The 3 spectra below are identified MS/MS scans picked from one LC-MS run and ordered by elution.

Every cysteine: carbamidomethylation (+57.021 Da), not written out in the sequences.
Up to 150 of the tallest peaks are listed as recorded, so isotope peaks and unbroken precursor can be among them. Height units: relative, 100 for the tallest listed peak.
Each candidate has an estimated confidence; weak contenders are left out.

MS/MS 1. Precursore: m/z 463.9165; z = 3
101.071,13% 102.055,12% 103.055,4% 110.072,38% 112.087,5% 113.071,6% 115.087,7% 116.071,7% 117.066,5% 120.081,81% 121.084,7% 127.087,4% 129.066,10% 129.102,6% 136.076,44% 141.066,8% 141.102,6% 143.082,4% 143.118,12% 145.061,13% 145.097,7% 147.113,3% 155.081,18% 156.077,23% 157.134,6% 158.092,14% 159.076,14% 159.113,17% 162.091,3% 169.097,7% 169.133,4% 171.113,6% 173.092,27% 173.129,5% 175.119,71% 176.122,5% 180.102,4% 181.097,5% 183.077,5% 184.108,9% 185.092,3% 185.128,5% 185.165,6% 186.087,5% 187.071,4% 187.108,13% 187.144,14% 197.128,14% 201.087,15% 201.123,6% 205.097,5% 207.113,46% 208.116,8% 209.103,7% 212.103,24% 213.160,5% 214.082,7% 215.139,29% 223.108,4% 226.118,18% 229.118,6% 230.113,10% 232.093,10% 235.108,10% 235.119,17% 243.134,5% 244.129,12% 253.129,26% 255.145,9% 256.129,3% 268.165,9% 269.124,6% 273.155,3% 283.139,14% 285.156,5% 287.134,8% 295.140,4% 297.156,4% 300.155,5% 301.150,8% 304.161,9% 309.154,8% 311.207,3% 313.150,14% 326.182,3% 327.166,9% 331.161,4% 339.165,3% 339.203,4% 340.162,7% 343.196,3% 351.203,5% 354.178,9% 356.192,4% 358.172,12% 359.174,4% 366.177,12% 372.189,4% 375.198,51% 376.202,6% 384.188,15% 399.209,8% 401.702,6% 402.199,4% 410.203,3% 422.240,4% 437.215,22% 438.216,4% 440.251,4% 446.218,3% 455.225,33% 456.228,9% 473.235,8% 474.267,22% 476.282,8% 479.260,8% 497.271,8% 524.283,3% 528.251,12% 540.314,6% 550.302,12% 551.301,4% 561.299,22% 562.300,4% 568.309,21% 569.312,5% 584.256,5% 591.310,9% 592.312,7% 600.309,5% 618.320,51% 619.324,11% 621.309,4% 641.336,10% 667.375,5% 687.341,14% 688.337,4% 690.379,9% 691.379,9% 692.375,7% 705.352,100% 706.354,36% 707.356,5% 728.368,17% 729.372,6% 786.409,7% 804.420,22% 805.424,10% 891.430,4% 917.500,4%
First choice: AGTAATIVSGSVAER [99%]
Fragment annotation: 101.071 [a2]; 102.055 [imm E]; 112.087 [imm R-NH3]; 129.066 [b2]; 158.092 [y1-NH3]; 175.119 [y1]; 176.122 [y1 M+1]; 212.103 [b3-H2O]; 214.082 [int SGS-H2O]; 226.118 [int TAA-H2O]; 230.113 [b3]; 232.093 [int SGS]; 244.129 [int TAA]; 273.155 [a4]; 283.139 [b4-H2O]; 287.134 [y2-NH3]; 300.155 [int VAE]; 301.150 [b4]; 304.161 [y2]; 331.161 [int VSGS]; 354.178 [b5-H2O]; 358.172 [y3-NH3]; 359.174 [y3-NH3 M+1]; 372.189 [b5]; 375.198 [y3]; 376.202 [y3 M+1]; 455.225 [b6-H2O]; 456.228 [b6-H2O M+1]; 473.235 [b6]; 474.267 [y4]; 561.299 [y5]; 562.300 [y5 M+1]; 568.309 [b7-H2O]; 569.312 [b7-H2O M+1]; 600.309 [y6-H2O]; 618.320 [y6]; 619.324 [y6 M+1]; 667.375 [b8-H2O]; 687.341 [y7-H2O]; 688.337 [y7-H2O M+1]; 705.352 [y7]; 706.354 [y7 M+1]; 707.356 [y7 M+2]; 786.409 [y8-H2O]; 804.420 [y8]; 805.424 [y8 M+1]; 917.500 [y9]

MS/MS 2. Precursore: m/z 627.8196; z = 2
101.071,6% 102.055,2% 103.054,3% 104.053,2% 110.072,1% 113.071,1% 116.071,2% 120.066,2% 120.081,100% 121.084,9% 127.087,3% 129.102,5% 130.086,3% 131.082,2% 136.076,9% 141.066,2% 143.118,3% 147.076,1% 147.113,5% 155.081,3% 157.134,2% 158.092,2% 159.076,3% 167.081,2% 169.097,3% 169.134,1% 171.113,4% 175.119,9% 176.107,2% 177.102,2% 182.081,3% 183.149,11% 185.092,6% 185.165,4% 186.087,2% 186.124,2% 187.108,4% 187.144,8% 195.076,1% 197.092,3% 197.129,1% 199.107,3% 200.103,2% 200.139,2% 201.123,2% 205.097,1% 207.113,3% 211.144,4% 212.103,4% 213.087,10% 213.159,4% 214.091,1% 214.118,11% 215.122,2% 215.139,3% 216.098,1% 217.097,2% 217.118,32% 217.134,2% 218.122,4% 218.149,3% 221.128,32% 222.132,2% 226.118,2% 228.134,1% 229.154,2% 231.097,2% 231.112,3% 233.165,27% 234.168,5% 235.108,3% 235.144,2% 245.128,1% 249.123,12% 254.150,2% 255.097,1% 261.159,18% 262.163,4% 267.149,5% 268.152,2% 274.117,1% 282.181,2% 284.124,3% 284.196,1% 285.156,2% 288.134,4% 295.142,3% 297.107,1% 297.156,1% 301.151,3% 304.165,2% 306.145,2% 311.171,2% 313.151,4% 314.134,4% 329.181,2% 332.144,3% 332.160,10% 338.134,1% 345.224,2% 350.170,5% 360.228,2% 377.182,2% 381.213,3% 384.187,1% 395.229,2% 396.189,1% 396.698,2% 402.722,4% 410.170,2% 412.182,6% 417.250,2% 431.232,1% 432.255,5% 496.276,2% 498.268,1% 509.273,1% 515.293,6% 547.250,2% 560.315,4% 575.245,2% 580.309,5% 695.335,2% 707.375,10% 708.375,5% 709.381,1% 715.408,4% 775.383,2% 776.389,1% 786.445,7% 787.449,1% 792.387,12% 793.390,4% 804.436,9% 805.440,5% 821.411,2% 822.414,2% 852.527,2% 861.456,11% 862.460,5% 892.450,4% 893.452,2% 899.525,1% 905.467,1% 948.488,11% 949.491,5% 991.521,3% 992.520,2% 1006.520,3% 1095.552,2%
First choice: GTFSGPFQSGIR via the M+1 peak [99%]
Fragment annotation: 101.071 [imm Q]; 120.081 [imm F]; 121.084 [imm F M+1]; 131.082 [a2]; 141.066 [b2-H2O]; 158.092 [y1-NH3]; 159.076 [b2]; 175.119 [y1]; 288.134 [b3-H2O]; 306.145 [b3]; 345.224 [y3]; 402.722 [y7(2+)]; 431.232 [y8(2+)]; 432.255 [y4]; 547.250 [b6]; 560.315 [y5]; 707.375 [y6]; 708.375 [y6 M+1]; 709.381 [y6 M+2]; 804.436 [y7]; 805.440 [y7 M+1]; 861.456 [y8]; 862.460 [y8 M+1]; 948.488 [y9]; 949.491 [y9 M+1]; 1095.552 [y10]

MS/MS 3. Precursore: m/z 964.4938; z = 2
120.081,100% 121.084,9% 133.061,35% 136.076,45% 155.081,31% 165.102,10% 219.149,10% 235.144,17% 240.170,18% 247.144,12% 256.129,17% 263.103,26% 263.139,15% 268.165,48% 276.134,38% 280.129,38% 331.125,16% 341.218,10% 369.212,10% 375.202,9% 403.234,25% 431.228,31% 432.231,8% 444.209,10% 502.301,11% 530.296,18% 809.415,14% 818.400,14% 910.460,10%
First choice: FQVTDNISITPGIYVFN [90%]
Fragment annotation: 120.081 [imm F]; 121.084 [imm F M+1]; 133.061 [y1]; 136.076 [imm Y]; 155.081 [int PG]; 219.149 [int VF-CO]; 235.144 [int YV-CO]; 247.144 [int VF]; 256.129 [int TPG]; 263.103 [y2-NH3]; 263.139 [int YV]; 268.165 [int PGI]; 276.134 [b2]; 280.129 [y2]; 331.125 [int TDN]; 369.212 [int ITPG]; 375.202 [b3]; 431.228 [int PGIY]; 432.231 [int PGIY M+1]; 444.209 [int QVTD]; 530.296 [int PGIYV]; 809.415 [y7]; 818.400 [b7]; 910.460 [y8]

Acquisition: The sample material stems from Synechococcus elongatus PCC 7942 = FACHB-805. Isolated thylakoid membranes digested in-solution with trypsin (Rapigest, ammonium bicarbonate), C18 StageTip desalting; nanoLC-MS/MS on a Q Exactive in data-dependent top-10 mode; label-free quantification in Progenesis QI. Recorded for this sample: strain: PCC 7942; material: isolated thylakoid membranes; genotype: wild type; medium: BG11; treatment: growth light (40 µmol photons m-2 s-1); time: 14 days. Digestion protease: trypsin. The peptides were measured on Q Exactive.